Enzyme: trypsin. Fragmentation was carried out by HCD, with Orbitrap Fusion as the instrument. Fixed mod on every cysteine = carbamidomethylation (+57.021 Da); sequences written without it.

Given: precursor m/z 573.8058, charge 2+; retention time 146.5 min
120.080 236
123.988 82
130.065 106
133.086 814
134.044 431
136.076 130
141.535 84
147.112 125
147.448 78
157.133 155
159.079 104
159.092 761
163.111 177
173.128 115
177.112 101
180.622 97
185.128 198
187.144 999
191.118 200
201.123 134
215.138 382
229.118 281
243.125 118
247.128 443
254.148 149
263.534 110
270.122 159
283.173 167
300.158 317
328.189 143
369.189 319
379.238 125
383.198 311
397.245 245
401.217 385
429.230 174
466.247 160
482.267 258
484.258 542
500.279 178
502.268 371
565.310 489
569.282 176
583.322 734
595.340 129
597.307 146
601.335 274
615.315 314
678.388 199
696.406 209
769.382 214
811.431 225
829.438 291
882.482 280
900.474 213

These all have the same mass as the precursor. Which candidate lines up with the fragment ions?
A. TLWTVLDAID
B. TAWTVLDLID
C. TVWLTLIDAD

A, i.e. TLWTVLDAID.

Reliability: near certain, 99%
What each peak is:
mz,ion
134.044,y1
157.133,internal AI-CO
159.092,Imm-W
173.128,internal TV-CO
185.128,internal AI
187.144,a2
201.123,internal TV
215.138,b2
229.118,y2-H2O
247.128,y2
300.158,y3-H2O
401.217,b3
429.230,internal TVLD
484.258,b4-H2O
502.268,b4
583.322,b5-H2O
601.335,b5
696.406,b6-H2O
811.431,b7-H2O
829.438,b7
882.482,b8-H2O
900.474,b8